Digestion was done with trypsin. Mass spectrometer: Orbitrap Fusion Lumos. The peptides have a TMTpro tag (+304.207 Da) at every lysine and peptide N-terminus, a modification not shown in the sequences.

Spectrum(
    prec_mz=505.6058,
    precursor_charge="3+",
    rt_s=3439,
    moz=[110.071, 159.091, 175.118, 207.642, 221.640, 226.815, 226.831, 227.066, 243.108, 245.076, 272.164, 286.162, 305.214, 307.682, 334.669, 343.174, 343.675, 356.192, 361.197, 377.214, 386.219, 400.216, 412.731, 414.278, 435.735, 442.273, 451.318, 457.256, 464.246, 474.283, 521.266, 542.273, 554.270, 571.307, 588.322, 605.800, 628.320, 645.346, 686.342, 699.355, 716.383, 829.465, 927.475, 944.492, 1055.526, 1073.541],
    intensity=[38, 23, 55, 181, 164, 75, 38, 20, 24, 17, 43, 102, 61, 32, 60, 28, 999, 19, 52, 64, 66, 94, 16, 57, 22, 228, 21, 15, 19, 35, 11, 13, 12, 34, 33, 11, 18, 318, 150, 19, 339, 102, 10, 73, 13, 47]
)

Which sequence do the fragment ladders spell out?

Precursor record: m/z 505.6058 | charge 3+ | neutral mass 1513.796 Da.

Here is the y series, read from the C-terminus and starting from water plus a proton (19.018):
y1 175.118: +156.100 = R
y2 361.197: +186.079 = W
y3 474.283: +113.086 = L/I
y4 588.322: +114.039 = N
y5 645.346: +57.024 = G
y6 716.383: +71.037 = A
y7 829.465: +113.082 = L/I
y8 944.492: +115.027 = D
y9 1073.541: +129.049 = E
Delta (MH+ - last y): 441.26 = H with the terminal +304.21

b ions, from the N-terminus, starting at a proton (1.007):
b1 442.273: +441.266 = H with the terminal +304.21
b3 686.342: +244.069 = possibly D + E, or M(+15.99) + P (order not shown)
b(n) 927.475: +241.133 = possibly L/I + Q (order not shown)

The peptide that matches is HEDLAGNLWR, with a calculated mass of 1513.796 Da. The masses do not tell L from I, so that choice is not read from the ladders.

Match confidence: 99%
Peak annotations:
110.071 → imm H
159.091 → imm W
175.118 → y1
221.640 → b1^2+
227.066 → int(ED-H2O)
243.108 → int(AGN)
245.076 → int(ED)
286.162 → b2^2+
305.214 → whole tag
334.669 → b3-H2O^2+
343.675 → b3^2+
356.192 → int(LAGN)
361.197 → y2
400.216 → b4^2+
414.278 → a1
435.735 → b5^2+
442.273 → b1
457.256 → y3-NH3
464.246 → b6^2+
474.283 → y3
521.266 → b7^2+
588.322 → y4
628.320 → y5-NH3
645.346 → y5
686.342 → b3
699.355 → y6-NH3
716.383 → y6
829.465 → y7
927.475 → b6
944.492 → y8
1055.526 → y9-H2O
1073.541 → y9